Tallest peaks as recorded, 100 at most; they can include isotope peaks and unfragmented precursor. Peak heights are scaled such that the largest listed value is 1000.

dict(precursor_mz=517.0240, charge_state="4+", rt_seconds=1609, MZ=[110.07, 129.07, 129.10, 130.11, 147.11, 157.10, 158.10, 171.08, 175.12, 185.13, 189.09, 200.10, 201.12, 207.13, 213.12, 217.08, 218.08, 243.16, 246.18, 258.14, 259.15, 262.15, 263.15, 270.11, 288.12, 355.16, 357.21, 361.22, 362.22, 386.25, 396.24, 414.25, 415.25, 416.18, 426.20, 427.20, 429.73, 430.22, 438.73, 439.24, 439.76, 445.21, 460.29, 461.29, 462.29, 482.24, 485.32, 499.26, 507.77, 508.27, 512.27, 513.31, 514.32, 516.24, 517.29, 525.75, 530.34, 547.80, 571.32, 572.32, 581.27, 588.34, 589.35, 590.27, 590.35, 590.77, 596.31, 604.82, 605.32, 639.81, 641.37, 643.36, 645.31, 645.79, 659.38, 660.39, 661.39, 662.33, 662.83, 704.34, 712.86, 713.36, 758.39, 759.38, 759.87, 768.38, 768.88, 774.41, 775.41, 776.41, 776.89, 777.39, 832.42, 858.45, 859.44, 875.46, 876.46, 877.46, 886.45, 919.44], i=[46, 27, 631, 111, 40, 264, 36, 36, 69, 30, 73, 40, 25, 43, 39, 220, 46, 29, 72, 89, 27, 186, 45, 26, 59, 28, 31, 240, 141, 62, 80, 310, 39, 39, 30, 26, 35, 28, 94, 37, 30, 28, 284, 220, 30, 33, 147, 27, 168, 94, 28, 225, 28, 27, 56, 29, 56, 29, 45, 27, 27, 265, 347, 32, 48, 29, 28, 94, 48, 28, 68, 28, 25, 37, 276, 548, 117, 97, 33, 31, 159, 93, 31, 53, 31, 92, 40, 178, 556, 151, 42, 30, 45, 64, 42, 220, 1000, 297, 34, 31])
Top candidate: RLGSVQTDNTDRPIHEVK
Conf.: 99%
Lower-ranked matches: none close
Formula: C86H145N29O30
Theoretical neutral mass: 2064.0712 Da
Share of listed intensity explained: 26%
Cleavages seen: 9 of 17
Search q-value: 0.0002
Measured neutral mass: 2064.067 Da
Peak identities:
H immonium 110.07
y1-H2O 129.10
y1-H2O 13C 130.11
y1 147.11
y2 246.18
y3-H2O 357.21
a4 386.25
b4-H2O 396.24
b4 414.25
b4 13C 415.25
y7++ 439.76
a5 485.32
b5 513.31
b5 13C 514.32
y9++ 547.80
y10-NH3++ 596.31
y10++ 604.82
y10++ 13C 605.32
b6 641.37
y11++ 662.33
y11++ 13C 662.83
y12-NH3++ 704.34
y12++ 712.86
y12++ 13C 713.36
y13-NH3++ 768.38
y13-NH3++ 13C 768.88
y13++ 776.89
y13++ 13C 777.39

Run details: Organism: Arabidopsis thaliana. Sample conditions: genotype: DCS3 overexpression (HA tag); treatment: immunoprecipitation bait DCS3 (HA tag). Digest: trypsin. Fragment spectra were generated by HCD and measured on Orbitrap Fusion.